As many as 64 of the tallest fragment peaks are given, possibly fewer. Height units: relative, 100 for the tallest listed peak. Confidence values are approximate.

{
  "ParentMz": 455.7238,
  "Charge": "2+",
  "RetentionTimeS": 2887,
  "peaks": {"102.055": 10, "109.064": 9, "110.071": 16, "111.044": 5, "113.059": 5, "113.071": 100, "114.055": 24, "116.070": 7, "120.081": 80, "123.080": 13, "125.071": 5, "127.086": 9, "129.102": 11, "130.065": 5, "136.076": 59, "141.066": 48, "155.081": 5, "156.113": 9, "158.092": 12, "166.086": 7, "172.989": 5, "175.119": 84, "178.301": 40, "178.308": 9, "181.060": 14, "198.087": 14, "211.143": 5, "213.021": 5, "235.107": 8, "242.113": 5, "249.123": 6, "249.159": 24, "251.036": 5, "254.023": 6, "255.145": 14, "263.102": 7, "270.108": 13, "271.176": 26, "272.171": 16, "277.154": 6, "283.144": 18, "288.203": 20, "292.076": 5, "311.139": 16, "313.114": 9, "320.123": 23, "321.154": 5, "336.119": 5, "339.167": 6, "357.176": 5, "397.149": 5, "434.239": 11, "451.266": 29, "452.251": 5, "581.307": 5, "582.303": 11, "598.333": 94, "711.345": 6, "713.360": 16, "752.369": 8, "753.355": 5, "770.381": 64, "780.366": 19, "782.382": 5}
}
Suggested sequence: (+43.01)-PGDFYIR
Confidence in the match: leaning
Annotation:
113.071	a_1
120.081	Imm-F
136.076	Imm-Y
141.066	b_1
158.092	y_1-17
175.119	y_1
198.087	b_2
235.107	internal DF-28
249.159	internal YI-28
263.102	internal DF
271.176	y_2-17
277.154	internal YI
283.144	internal FY-28
288.203	y_2
311.139	internal FY
313.114	b_3
320.123	internal GDF
434.239	y_3-17
451.266	y_3
581.307	y_4-17
598.333	y_4
713.360	y_5
752.369	y_6-18
753.355	y_6-17
770.381	y_6

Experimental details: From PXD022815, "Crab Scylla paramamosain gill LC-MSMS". The sample comes from Scylla paramamosain. Protease used: trypsin. MS instrument: Orbitrap Fusion Lumos | fragmentation: HCD.